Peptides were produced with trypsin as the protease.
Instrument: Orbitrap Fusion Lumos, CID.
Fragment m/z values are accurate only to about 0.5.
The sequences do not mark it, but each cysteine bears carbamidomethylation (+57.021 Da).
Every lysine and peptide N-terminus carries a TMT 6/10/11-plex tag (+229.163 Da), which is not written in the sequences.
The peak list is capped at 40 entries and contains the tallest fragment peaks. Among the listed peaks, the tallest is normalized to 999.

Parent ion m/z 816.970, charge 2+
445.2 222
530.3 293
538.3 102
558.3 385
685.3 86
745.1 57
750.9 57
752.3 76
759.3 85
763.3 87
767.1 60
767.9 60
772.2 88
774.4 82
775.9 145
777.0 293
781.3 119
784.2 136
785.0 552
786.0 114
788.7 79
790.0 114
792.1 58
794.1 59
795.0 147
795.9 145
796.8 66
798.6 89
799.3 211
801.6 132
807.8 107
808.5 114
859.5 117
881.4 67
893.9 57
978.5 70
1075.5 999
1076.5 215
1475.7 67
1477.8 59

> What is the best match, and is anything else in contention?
{"TNIPPETFQK": "almost certain"}

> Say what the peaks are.
b2+ 445.2
a3+ 530.3
y7++ 538.3
b3+ 558.3
precursor-H2O++ 807.8
y6+ 978.5
y7+ 1075.5
y7+ isotope 1076.5

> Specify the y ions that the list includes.
y6 and y7.

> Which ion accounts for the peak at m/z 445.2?
The signal at m/z 445.2 is annotated b2+: the first 2 residues (TN), charge 1+.